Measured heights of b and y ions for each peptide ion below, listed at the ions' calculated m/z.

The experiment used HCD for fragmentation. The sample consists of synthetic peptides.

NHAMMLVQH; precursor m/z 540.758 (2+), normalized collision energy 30
- mz 156.08 intens 100 y1+
- mz 252.11 intens 87 b2+
- mz 284.14 intens 23 y2+
- mz 323.15 intens 37 b3+
- mz 383.20 intens 14 y3+
- mz 454.19 intens 16 b4+
- mz 483.74 intens 23 y8++
- mz 496.29 intens 9 y4+
- mz 585.23 intens 19 b5+
- mz 627.33 intens 11 y5+
- mz 698.31 intens 32 b6+
- mz 758.37 intens 18 y6+
- mz 797.38 intens 22 b7+
- mz 829.41 intens 43 y7+
- mz 925.44 intens 10 b8+

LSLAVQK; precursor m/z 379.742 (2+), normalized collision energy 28
- mz 147.11 intens 6 y1+
- mz 201.12 intens 33 b2+
- mz 275.17 intens 27 y2+
- mz 279.68 intens 4 y5++
- mz 314.21 intens 2 b3+
- mz 374.24 intens 23 y3+
- mz 385.24 intens 2 b4+
- mz 445.28 intens 41 y4+
- mz 558.36 intens 68 y5+
- mz 645.39 intens 100 y6+

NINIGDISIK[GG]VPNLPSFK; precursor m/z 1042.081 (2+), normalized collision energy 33
- mz 147.11 intens 2 y1+
- mz 228.13 intens 39 b2+
- mz 294.18 intens 5 y2+
- mz 342.18 intens 30 b3+
- mz 381.21 intens 4 y3+
- mz 455.26 intens 9 b4+
- mz 478.27 intens 44 y4+
- mz 591.35 intens 6 y5+
- mz 627.31 intens 8 b6+
- mz 740.39 intens 4 b7+
- mz 802.45 intens 100 y7+
- mz 803.45 intens 18 b14++
- mz 827.43 intens 6 b8+
- mz 901.51 intens 21 y8+
- mz 1143.65 intens 24 y9+
- mz 1256.74 intens 7 y10+
- mz 1343.77 intens 23 y11+
- mz 1456.85 intens 4 y12+
- mz 1571.88 intens 4 y13+
- mz 1628.90 intens 13 y14+

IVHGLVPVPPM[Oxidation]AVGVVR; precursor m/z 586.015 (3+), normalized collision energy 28
- mz 175.12 intens 2 y1+
- mz 350.22 intens 2 b3+
- mz 358.73 intens 13 b7++
- mz 407.24 intens 5 b4+
- mz 408.26 intens 1 b8++
- mz 422.74 intens 10 y8++
- mz 430.28 intens 3 y4+
- mz 471.27 intens 100 y9++
- mz 520.32 intens 8 b5+
- mz 529.35 intens 2 y5+
- mz 600.38 intens 4 y6+
- mz 619.39 intens 26 b6+
- mz 716.45 intens 4 b7+
- mz 747.42 intens 2 y7+
- mz 815.51 intens 25 b8+
- mz 844.47 intens 15 y8+
- mz 941.52 intens 9 y9+

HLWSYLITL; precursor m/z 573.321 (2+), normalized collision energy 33
- mz 132.10 intens 26 y1+
- mz 233.15 intens 93 y2+
- mz 251.15 intens 32 b2+
- mz 400.71 intens 3 b6++
- mz 437.23 intens 13 b3+
- mz 507.77 intens 4 b8++
- mz 524.26 intens 13 b4+
- mz 687.32 intens 49 b5+
- mz 800.41 intens 100 b6+
- mz 895.49 intens 5 y7+
- mz 913.49 intens 26 b7+
- mz 1014.54 intens 2 b8+

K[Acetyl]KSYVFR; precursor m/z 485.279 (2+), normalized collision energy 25
- mz 175.12 intens 10 y1+
- mz 299.21 intens 31 b2+
- mz 322.19 intens 5 y2+
- mz 386.24 intens 5 b3+
- mz 400.23 intens 6 y6++
- mz 421.26 intens 5 y3+
- mz 549.30 intens 2 b4+
- mz 584.32 intens 12 y4+
- mz 648.37 intens 4 b5+
- mz 671.35 intens 100 y5+
- mz 795.44 intens 2 b6+
- mz 799.45 intens 16 y6+

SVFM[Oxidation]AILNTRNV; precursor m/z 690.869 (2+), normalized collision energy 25
- mz 187.11 intens 20 b2+
- mz 232.13 intens 10 y2+
- mz 334.18 intens 23 b3+
- mz 388.23 intens 13 y3+
- mz 481.21 intens 20 b4+
- mz 489.28 intens 24 y4+
- mz 524.28 intens 14 y9++
- mz 552.25 intens 35 b5+
- mz 575.31 intens 9 b10++
- mz 597.82 intens 100 y10++
- mz 603.32 intens 61 y5+
- mz 632.33 intens 7 b11++
- mz 665.33 intens 24 b6+
- mz 716.40 intens 85 y6+
- mz 778.42 intens 7 b7+
- mz 829.49 intens 38 y7+
- mz 892.46 intens 2 b8+
- mz 900.53 intens 47 y8+
- mz 993.51 intens 2 b9+
- mz 1047.56 intens 16 y9+
- mz 1149.61 intens 7 b10+
- mz 1194.63 intens 11 y10+

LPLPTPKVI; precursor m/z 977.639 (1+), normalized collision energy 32
- mz 211.14 intens 35 b2+
- mz 324.23 intens 25 b3+
- mz 359.27 intens 10 y3+
- mz 421.28 intens 15 b4+
- mz 456.32 intens 100 y4+
- mz 522.33 intens 36 b5+
- mz 654.42 intens 72 y6+
- mz 747.48 intens 23 b7+
- mz 846.54 intens 23 b8+
- mz 864.56 intens 19 y8+

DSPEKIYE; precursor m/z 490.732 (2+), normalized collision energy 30
- mz 148.06 intens 18 y1+
- mz 203.07 intens 14 b2+
- mz 311.12 intens 10 y2+
- mz 341.18 intens 2 y5++
- mz 389.70 intens 100 y6++
- mz 433.22 intens 2 y7++
- mz 552.30 intens 6 y4+
- mz 557.26 intens 2 b5+
- mz 670.34 intens 5 b6+
- mz 681.35 intens 10 y5+
- mz 778.40 intens 23 y6+
- mz 833.40 intens 2 b7+

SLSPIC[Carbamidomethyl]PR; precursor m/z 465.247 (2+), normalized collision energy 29
- mz 175.12 intens 24 y1+
- mz 201.12 intens 60 b2+
- mz 272.17 intens 10 y2+
- mz 288.16 intens 14 b3+
- mz 321.67 intens 70 y5++
- mz 365.19 intens 24 y6++
- mz 432.20 intens 34 y3+
- mz 498.29 intens 6 b5+
- mz 545.29 intens 31 y4+
- mz 642.34 intens 93 y5+
- mz 729.37 intens 100 y6+

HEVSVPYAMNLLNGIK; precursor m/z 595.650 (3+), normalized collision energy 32
- mz 147.11 intens 10 y1+
- mz 260.20 intens 2 y2+
- mz 267.11 intens 17 b2+
- mz 317.22 intens 9 y3+
- mz 325.17 intens 32 b6++
- mz 366.18 intens 14 b3+
- mz 406.70 intens 5 b7++
- mz 431.26 intens 17 y4+
- mz 442.22 intens 12 b8++
- mz 451.76 intens 2 y8++
- mz 453.21 intens 13 b4+
- mz 544.35 intens 31 y5+
- mz 552.28 intens 100 b5+
- mz 617.34 intens 9 y11++
- mz 621.30 intens 6 b11++
- mz 649.33 intens 3 b6+
- mz 657.43 intens 20 y6+
- mz 763.38 intens 2 b14++
- mz 771.47 intens 48 y7+
- mz 812.39 intens 25 b7+
- mz 883.43 intens 25 b8+
- mz 902.51 intens 35 y8+
- mz 973.55 intens 33 y9+
- mz 1014.47 intens 3 b9+
- mz 1128.51 intens 5 b10+
- mz 1136.61 intens 12 y10+
- mz 1233.67 intens 2 y11+

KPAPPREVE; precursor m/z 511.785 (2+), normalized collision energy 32
- mz 148.06 intens 2 y1+
- mz 226.15 intens 8 b2+
- mz 297.19 intens 9 b3+
- mz 363.69 intens 42 y6++
- mz 438.26 intens 3 b8++
- mz 447.74 intens 21 y8++
- mz 532.27 intens 1 y4+
- mz 629.33 intens 12 y5+
- mz 726.38 intens 68 y6+
- mz 797.42 intens 45 y7+
- mz 894.47 intens 100 y8+